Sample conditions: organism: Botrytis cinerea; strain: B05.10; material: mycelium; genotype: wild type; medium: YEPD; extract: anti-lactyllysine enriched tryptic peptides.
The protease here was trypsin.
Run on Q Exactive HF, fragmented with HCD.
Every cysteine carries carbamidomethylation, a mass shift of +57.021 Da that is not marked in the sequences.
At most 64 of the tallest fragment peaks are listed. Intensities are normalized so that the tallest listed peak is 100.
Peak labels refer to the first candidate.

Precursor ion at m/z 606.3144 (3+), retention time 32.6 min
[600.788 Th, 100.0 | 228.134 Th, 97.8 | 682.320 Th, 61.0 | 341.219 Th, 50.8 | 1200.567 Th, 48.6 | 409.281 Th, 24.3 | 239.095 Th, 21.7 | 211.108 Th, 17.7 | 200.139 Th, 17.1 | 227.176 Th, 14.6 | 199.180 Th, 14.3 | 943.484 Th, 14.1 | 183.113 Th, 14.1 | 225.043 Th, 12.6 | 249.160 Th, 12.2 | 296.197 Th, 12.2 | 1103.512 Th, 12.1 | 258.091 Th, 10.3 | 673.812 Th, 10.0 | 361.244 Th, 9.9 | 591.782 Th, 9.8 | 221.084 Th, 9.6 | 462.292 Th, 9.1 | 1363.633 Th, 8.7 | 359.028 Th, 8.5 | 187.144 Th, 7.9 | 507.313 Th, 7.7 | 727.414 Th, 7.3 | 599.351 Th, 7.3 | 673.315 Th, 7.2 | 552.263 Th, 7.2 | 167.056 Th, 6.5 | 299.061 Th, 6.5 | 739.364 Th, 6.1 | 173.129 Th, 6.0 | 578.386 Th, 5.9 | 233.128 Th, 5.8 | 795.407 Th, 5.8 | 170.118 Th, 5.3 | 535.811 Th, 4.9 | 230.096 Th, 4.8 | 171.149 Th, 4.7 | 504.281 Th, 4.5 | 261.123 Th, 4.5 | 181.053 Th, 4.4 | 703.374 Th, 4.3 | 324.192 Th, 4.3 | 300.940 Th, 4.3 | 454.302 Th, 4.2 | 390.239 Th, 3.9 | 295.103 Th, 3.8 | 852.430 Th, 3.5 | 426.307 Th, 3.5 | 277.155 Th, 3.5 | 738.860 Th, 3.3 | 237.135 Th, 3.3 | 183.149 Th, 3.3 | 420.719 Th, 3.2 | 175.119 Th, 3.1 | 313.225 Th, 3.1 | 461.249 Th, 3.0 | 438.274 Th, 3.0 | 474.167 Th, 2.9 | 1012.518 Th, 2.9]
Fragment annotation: 361.244 is y2, 462.292 is y3, 599.351 is y4, 727.414 is y5, 943.484 is y7, 1103.512 is y8, 552.263 is y8++, 1200.567 is y9, 600.788 is y9++, 1363.633 is y10, 682.320 is y10++, 738.860 is y11++, 795.407 is y12++, 852.430 is y13++, 228.134 is b2, 341.219 is b3, 454.302 is b4, 591.782 is y9-H2O++, 673.315 is y10-H2O++, 673.812 is y10-NH3++, 211.108 is b2-NH3, 324.192 is b3-NH3, 200.139 is a2, 313.225 is a3, 426.307 is a4, 199.180 is internal LI-CO, 227.176 is internal LI, 230.096 is internal PC-CO, 233.128 is internal YP-CO, 249.160 is internal IY-CO, 258.091 is internal PC, 261.123 is internal YP, 277.155 is internal IY, 390.239 is internal LIY, 474.167 is internal PCSE, 504.281 is internal NLIY
Candidate peptides:
1. INLIYPCSEQHTK[hydroxyisobutyryl]K - 0.85
Cleavages seen: 11 of 13; Precursor neutral mass: 1815.921 Da